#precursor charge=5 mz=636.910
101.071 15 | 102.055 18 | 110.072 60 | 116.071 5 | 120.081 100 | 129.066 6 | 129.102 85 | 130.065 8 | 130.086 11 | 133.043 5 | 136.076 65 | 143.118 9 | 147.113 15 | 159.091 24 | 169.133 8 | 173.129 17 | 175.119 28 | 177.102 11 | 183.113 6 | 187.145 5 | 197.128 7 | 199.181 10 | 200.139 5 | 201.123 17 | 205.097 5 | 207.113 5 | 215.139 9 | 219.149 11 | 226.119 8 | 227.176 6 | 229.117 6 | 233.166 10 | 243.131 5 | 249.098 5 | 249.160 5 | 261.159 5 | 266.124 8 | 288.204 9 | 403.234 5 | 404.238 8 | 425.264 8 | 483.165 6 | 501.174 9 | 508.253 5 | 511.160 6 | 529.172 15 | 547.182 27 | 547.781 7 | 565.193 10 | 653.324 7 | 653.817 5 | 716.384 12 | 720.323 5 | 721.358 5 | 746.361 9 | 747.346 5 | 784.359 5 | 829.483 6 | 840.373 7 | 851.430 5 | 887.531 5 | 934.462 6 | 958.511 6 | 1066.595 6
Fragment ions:
y1	175.119
y2	288.204
y3	425.264
y6	716.384
y7	829.483
y8	958.511
y13^2	784.359
b2	266.124
b4	508.253
b7	851.430
b9^2	547.781
b2-NH3	249.098
b6-H2O	720.323
Imm-Q	101.071
Imm-E	102.055
Imm-H	110.072
Imm-F	120.081
Imm-Y	136.076
Suggested sequence: HQELETLKDLYNQDDNHQELGSFHIR as its M+1 isotope
Confidence in the match: 90%
Also possible: n/a
Elemental formula: C137H207N41O47
Calculated monoisotopic mass: 3178.5068 Da
Intensity explained: 44%
Cleavages seen: 11 of 25
Protein match: Vacuolar protein sorting-associated protein 16 homolog (VPS16, Q9H269)
Location: 610-635
Protein's organism: Homo sapiens

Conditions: Origin (species): Homo sapiens. Sample details: material: peripheral blood mononuclear cells; treatment: untreated control; extract: nuclear proteins; method: Q Exactive LC-MS/MS. Proteins were digested with trypsin. The data were collected using HCD fragmentation.